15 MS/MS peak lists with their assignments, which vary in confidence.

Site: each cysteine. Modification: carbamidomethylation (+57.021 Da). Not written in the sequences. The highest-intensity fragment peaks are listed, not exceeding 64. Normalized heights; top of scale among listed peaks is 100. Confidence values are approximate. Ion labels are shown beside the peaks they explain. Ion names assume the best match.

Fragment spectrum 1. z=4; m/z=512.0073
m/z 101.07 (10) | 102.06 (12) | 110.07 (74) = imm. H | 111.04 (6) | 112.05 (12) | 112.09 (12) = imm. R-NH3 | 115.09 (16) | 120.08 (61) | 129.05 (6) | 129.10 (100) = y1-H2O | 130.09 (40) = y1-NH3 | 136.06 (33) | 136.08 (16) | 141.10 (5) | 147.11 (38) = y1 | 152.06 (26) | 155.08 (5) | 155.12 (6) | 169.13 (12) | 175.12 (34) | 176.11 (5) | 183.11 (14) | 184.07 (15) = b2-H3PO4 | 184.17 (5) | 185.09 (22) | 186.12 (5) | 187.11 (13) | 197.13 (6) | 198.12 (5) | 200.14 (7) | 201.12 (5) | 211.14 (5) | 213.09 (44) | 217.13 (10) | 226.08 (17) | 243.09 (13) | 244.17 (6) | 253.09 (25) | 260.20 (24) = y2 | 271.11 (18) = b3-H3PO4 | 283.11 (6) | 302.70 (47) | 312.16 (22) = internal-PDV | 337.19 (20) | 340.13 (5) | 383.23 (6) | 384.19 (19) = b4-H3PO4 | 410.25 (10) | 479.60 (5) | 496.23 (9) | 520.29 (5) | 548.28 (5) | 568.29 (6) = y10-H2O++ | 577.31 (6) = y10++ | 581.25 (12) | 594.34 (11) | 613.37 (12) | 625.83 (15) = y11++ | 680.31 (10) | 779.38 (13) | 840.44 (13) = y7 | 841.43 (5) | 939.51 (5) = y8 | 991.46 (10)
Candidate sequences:
1. NS(ph)SLLSLPDVVGDRHDLK	0.75
2. NSS(ph)LLSLPDVVGDRHDLK	0.15
3. NSSLLS(ph)LPDVVGDRHDLK	0.10

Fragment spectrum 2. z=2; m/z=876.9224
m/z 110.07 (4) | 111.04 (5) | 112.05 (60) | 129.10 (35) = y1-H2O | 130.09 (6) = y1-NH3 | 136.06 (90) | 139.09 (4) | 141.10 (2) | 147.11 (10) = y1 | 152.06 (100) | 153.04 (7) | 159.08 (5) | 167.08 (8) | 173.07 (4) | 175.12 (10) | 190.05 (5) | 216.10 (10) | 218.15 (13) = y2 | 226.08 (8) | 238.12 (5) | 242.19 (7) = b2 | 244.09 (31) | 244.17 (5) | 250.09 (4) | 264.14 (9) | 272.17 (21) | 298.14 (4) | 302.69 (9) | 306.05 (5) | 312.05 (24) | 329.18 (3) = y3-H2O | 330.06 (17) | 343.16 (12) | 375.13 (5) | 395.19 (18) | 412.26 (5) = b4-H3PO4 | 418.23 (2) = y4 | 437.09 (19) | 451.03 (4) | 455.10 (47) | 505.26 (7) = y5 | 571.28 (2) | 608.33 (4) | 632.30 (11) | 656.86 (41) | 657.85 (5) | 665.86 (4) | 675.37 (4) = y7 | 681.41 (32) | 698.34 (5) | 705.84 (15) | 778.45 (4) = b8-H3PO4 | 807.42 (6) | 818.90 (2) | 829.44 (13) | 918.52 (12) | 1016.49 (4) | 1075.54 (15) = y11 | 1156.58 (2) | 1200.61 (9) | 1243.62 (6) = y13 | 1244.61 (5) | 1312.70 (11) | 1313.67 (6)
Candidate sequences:
1. LKTS(ph)PAPTSDAVSAEAK	0.55
2. LKT(ph)SPAPTSDAVSAEAK	0.35

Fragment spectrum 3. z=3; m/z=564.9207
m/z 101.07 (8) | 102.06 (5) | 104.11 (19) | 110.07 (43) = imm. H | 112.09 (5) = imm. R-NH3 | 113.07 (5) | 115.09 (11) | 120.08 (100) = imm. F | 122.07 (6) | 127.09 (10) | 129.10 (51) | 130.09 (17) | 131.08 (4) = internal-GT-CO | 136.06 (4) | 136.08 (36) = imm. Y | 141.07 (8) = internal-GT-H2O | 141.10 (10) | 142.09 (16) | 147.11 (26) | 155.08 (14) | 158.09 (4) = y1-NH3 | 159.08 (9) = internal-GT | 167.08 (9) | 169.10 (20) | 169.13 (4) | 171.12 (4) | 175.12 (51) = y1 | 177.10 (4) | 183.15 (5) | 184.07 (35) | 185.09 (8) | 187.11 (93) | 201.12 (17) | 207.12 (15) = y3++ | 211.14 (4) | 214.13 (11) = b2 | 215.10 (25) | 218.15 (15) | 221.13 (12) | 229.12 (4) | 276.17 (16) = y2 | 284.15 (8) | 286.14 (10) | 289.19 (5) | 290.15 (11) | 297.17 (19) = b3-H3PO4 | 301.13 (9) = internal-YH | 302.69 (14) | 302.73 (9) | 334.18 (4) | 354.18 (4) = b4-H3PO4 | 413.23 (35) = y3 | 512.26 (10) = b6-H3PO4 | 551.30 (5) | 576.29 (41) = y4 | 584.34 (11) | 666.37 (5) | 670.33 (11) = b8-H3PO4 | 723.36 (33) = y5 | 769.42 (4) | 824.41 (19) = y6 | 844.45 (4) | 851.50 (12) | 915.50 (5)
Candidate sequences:
1. RGT(ph)GTGTGTTFYHTR	0.55
2. RGTGT(ph)GTGTTFYHTR	0.20
3. RGTGTGT(ph)GTTFYHTR	0.15

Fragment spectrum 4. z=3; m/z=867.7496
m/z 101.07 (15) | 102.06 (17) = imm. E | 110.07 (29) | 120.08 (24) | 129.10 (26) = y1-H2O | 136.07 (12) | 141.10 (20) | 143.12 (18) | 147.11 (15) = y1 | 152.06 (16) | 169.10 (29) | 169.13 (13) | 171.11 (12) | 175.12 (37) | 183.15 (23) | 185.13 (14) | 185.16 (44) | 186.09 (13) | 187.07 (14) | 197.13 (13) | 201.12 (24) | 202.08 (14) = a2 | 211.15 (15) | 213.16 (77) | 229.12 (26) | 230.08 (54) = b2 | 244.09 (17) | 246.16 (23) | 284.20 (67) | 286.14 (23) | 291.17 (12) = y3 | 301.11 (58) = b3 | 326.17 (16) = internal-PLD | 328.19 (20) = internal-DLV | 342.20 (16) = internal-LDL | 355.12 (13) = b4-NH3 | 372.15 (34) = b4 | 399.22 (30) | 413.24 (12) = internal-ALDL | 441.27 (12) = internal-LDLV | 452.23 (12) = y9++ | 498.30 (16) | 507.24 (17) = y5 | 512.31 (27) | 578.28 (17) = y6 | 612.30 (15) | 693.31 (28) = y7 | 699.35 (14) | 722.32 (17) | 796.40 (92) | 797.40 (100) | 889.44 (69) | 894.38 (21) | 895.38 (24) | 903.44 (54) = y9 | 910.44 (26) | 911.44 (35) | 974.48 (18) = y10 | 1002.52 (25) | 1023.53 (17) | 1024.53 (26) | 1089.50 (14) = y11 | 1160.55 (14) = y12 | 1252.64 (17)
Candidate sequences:
1. DNAALDLVTVNENAADAPLDASEGSK as its M+1 isotope	0.90
Theoretical neutral mass: 2599.2249 Da

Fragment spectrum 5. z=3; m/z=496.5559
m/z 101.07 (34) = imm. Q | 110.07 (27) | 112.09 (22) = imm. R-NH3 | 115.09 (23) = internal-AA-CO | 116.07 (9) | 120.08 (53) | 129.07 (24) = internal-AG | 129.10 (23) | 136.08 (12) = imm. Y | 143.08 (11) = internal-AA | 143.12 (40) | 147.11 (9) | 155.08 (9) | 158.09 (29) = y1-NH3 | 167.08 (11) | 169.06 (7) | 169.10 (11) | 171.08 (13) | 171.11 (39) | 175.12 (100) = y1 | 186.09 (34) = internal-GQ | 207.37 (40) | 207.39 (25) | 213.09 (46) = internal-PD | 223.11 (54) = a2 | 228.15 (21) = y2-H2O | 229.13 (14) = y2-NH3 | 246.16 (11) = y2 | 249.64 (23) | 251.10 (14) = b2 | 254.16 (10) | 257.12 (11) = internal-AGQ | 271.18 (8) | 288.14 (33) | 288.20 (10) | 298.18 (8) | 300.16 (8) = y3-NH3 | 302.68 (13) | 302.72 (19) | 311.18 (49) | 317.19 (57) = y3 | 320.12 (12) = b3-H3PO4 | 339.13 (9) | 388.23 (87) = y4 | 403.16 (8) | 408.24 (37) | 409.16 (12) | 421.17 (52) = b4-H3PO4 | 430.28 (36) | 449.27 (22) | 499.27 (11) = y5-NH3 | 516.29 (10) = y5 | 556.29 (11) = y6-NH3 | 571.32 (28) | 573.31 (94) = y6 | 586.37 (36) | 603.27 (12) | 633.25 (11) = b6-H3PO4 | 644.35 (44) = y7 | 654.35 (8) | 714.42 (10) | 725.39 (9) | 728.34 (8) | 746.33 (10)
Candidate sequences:
1. SYS(ph)TPDIAGQAAAR	0.50
2. SYST(ph)PDIAGQAAAR	0.45

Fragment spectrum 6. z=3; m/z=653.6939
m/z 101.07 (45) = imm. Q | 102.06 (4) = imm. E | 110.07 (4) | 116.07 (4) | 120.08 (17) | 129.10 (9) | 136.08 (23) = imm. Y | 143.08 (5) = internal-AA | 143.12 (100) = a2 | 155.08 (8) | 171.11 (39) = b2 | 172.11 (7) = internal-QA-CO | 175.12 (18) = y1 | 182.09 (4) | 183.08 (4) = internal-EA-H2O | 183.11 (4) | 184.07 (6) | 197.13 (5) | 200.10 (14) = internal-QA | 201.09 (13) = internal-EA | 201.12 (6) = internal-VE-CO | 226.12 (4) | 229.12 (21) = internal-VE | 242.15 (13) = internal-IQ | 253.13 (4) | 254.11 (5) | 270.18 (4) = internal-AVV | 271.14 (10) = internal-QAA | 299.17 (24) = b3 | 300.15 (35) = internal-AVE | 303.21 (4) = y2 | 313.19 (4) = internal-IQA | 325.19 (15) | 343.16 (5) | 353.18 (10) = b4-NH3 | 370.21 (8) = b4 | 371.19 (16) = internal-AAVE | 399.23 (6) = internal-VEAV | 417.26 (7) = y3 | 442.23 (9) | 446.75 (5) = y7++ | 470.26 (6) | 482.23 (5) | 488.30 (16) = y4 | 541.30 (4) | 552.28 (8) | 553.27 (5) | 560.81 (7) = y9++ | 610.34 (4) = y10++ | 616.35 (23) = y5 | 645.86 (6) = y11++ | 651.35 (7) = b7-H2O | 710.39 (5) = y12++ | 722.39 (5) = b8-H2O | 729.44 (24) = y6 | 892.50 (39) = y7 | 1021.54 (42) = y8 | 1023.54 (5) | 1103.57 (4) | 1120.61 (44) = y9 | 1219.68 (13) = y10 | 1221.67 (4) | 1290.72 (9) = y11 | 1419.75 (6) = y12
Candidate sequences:
1. GIQAAVEAVVEYLQANKR	0.99
Theoretical neutral mass: 1958.0585 Da
Error: +0.7 ppm
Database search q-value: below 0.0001

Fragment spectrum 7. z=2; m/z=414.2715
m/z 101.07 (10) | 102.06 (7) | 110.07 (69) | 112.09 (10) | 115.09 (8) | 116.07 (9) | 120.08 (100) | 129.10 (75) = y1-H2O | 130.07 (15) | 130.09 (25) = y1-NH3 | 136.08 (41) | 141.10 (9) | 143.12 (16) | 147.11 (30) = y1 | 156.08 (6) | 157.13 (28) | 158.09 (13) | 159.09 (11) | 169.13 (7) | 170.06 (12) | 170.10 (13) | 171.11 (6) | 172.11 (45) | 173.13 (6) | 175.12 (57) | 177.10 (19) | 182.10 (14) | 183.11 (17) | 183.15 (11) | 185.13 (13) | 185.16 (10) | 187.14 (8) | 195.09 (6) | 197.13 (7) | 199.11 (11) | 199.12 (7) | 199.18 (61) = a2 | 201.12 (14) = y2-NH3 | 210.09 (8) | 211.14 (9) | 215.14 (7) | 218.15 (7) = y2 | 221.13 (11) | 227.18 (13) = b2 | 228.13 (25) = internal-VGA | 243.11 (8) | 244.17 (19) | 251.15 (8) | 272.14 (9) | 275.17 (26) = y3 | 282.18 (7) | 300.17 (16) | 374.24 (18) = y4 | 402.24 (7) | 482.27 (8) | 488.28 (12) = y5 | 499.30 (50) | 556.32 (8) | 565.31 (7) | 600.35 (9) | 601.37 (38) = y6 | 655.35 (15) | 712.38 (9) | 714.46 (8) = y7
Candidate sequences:
1. LILNVGAK	0.99
Theoretical neutral mass: 826.5276 Da
Error: +1.0 ppm
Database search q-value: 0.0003

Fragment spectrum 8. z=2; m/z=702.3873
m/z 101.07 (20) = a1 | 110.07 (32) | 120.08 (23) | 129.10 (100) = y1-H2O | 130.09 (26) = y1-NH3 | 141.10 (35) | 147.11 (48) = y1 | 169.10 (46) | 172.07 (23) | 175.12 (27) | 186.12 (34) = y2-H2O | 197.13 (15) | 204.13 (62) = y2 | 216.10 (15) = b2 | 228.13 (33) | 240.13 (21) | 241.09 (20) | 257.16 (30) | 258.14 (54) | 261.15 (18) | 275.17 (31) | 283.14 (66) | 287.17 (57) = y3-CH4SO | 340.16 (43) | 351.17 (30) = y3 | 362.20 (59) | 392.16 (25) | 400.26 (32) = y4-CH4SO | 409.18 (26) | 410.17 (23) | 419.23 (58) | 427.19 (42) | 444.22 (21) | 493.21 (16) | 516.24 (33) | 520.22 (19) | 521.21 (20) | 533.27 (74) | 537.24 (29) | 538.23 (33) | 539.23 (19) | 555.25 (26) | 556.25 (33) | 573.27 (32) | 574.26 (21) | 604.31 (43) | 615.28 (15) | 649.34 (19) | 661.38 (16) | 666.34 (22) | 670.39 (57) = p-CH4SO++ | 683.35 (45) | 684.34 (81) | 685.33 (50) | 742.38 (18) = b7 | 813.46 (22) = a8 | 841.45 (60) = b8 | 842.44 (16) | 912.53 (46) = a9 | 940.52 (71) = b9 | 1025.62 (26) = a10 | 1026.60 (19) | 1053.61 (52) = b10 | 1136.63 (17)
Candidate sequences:
1. QSLRGEAVVLM(ox)GK	0.99
Theoretical neutral mass: 1402.7602 Da
Error: -0.1 ppm
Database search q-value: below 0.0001

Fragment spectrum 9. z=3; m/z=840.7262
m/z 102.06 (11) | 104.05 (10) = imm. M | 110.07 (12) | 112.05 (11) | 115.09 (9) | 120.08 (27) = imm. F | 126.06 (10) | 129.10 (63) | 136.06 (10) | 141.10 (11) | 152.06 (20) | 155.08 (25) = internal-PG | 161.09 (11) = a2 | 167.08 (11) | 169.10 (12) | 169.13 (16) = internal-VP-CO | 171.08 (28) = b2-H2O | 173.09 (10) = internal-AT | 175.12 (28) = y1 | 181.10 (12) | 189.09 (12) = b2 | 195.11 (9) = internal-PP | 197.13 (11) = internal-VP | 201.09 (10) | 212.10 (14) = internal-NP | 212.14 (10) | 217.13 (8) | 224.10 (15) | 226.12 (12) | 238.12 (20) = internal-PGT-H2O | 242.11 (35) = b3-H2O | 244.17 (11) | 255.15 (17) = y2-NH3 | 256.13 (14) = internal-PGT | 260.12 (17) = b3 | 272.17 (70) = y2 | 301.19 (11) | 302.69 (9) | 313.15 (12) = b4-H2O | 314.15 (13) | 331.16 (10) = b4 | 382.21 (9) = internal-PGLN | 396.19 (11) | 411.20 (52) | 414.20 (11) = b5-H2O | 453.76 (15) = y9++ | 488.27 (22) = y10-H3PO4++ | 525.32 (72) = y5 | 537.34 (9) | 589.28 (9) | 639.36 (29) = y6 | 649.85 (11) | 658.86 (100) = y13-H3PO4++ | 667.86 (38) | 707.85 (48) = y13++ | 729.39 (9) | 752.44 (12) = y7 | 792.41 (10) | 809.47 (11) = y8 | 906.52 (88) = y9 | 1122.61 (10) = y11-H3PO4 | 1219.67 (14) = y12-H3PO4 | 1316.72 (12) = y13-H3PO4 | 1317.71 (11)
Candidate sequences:
1. TSAATMSSNPGTPPFS(ph)PGLNPGVPR	0.99
Theoretical neutral mass: 2519.1516 Da
Error: +2.1 ppm

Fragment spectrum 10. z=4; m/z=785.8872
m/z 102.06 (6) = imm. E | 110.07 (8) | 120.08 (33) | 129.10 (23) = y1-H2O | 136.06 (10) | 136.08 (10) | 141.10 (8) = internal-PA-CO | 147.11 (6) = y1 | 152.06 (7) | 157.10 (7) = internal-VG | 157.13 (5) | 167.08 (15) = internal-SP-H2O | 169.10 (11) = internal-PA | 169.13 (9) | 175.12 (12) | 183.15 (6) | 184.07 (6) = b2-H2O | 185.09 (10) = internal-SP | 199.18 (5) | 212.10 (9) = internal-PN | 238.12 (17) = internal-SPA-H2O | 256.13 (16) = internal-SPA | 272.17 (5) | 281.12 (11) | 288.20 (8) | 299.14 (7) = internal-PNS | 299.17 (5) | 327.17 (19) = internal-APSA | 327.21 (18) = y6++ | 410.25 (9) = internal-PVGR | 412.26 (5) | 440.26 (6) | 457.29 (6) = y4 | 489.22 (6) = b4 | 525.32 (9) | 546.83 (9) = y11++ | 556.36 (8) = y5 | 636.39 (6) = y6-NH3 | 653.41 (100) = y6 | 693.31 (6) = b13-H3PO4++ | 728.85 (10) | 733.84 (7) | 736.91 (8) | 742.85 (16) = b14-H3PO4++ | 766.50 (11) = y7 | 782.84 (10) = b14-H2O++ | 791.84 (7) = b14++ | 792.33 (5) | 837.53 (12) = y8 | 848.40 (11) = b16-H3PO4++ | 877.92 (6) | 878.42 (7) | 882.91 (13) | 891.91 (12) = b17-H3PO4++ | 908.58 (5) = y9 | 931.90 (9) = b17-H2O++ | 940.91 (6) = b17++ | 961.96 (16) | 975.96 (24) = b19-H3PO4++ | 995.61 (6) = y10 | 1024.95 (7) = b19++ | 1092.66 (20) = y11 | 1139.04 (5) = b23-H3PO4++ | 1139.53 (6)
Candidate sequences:
1. NSMRPATES(ph)REGSVPNSPAPSAALPVGRPK	0.30
2. NSMRPAT(ph)ESREGSVPNSPAPSAALPVGRPK	0.25
3. NSMRPATESREGS(ph)VPNSPAPSAALPVGRPK	0.20
4. NS(ph)MRPATESREGSVPNSPAPSAALPVGRPK	0.10

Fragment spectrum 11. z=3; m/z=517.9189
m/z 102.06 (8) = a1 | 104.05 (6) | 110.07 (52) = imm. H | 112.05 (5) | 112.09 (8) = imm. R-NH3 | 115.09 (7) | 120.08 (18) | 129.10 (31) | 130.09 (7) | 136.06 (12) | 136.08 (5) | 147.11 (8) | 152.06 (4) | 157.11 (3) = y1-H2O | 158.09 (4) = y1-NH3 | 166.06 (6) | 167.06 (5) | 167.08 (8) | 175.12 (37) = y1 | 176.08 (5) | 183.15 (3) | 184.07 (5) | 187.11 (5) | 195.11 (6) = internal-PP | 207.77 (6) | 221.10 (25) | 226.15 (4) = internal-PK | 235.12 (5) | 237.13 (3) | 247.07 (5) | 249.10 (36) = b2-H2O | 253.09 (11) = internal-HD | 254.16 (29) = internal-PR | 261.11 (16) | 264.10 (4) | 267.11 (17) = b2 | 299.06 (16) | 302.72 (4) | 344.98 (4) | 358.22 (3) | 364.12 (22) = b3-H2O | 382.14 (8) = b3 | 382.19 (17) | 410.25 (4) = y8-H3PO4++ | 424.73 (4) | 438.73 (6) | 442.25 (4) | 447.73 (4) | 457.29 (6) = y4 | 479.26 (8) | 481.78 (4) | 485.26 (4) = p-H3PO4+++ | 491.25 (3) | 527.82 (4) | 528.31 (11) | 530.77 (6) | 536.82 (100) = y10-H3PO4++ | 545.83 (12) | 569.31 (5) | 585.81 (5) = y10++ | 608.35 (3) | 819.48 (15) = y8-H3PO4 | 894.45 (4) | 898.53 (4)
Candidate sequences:
1. EHDPRPPS(ph)VGPKR	0.90
Theoretical neutral mass: 1550.7355 Da
Error: -0.4 ppm
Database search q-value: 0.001

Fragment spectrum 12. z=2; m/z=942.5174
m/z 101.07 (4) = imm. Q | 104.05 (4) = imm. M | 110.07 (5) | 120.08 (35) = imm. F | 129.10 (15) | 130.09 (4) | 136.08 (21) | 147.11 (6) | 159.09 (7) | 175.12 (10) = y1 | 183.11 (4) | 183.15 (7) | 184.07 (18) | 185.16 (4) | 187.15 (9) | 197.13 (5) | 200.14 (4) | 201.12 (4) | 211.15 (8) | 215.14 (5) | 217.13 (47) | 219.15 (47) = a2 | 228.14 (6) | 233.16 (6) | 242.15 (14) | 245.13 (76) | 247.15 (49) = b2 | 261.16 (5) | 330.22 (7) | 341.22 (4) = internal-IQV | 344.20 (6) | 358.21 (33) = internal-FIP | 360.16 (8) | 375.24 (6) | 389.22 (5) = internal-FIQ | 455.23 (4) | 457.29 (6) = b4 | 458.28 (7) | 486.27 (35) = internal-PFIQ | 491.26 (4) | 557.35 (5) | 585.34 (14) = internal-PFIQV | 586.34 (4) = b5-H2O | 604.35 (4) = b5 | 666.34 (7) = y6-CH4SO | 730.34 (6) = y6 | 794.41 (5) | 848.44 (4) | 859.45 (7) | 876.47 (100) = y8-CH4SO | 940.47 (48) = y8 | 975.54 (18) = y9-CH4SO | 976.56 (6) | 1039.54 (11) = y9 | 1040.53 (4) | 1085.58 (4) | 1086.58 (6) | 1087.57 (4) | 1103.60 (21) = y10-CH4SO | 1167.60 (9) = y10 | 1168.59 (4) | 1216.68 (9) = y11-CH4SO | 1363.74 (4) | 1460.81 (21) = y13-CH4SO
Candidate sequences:
1. VFIPFIQVPIGFGM(ox)FR	0.98
Theoretical neutral mass: 1883.0168 Da
Error: +1.8 ppm
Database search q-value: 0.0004

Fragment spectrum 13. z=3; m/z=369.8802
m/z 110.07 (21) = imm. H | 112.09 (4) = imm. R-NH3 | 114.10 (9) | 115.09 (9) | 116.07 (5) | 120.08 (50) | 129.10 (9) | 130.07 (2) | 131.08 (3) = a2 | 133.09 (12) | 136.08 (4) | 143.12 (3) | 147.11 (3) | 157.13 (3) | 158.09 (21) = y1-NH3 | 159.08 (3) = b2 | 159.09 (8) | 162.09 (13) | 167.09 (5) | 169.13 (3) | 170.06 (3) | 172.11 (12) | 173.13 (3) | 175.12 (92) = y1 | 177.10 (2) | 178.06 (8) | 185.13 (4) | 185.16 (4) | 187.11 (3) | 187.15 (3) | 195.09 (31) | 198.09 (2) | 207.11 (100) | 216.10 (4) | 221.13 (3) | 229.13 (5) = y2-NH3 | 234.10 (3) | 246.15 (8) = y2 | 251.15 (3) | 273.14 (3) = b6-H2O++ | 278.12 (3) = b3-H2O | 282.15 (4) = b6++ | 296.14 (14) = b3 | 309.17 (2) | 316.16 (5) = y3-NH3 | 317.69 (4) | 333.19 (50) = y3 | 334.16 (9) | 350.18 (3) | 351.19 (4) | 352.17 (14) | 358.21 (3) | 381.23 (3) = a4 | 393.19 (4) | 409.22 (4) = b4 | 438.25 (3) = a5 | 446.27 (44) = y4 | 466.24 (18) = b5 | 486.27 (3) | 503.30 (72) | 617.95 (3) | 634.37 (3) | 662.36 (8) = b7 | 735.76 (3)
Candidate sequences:
1. GTHLGPVISAR	0.99
Theoretical neutral mass: 1106.6196 Da
Error: -0.8 ppm
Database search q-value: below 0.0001

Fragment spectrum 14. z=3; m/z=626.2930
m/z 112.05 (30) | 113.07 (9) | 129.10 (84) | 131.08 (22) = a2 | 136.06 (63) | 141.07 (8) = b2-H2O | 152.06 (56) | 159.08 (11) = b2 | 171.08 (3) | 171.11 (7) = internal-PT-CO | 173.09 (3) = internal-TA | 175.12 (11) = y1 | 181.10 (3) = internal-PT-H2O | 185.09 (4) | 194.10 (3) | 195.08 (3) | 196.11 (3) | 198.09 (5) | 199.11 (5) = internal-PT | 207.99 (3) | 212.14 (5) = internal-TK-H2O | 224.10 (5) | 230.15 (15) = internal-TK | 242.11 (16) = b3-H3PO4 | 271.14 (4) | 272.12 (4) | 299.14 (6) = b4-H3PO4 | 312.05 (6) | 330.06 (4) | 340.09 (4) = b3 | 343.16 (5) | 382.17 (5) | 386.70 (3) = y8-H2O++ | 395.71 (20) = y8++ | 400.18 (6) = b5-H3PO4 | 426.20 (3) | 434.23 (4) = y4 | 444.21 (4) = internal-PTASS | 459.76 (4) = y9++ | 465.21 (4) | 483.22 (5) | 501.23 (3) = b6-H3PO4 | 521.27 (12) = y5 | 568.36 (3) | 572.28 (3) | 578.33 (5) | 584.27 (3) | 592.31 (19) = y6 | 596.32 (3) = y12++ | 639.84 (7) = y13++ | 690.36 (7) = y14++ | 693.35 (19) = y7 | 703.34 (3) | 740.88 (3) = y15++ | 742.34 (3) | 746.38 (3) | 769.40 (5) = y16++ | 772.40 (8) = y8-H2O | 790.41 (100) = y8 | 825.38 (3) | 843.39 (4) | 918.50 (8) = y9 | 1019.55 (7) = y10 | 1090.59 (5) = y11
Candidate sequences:
1. SAT(ph)GTTSTATKPTASSATR	0.50
2. S(ph)ATGTTSTATKPTASSATR	0.50

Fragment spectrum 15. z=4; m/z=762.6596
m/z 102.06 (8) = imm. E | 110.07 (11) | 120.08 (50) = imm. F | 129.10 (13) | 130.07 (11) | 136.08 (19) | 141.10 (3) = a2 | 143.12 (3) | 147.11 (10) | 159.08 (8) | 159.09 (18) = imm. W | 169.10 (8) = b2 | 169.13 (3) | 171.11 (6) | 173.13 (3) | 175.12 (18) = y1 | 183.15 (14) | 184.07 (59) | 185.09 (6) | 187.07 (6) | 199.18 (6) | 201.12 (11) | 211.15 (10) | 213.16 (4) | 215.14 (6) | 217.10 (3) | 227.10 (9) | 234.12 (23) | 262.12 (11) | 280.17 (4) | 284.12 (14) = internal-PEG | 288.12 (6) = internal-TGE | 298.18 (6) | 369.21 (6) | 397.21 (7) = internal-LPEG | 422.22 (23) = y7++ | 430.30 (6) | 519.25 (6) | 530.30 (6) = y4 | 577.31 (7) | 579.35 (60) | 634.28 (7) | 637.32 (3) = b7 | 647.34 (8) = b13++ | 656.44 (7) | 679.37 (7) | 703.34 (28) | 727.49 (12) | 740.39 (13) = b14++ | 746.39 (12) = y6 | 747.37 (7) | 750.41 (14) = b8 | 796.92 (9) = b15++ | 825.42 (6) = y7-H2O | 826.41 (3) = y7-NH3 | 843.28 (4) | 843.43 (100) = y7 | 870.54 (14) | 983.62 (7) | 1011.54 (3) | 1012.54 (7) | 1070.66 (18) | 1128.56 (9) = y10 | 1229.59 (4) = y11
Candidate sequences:
1. APGGKEPLPEGLFWLLLTGEVPSEQQVR	0.90
Theoretical neutral mass: 3046.6128 Da
Error: -1.1 ppm
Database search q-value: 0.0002

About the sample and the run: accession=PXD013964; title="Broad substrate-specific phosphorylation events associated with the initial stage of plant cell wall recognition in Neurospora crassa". The sample analysed here came from Neurospora crassa. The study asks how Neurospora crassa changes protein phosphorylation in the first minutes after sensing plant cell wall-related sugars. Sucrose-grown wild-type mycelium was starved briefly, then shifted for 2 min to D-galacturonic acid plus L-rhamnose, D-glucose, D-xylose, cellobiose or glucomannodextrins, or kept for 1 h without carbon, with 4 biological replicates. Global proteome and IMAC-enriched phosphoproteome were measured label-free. enzyme=trypsin. These spectra were measured on Q Exactive.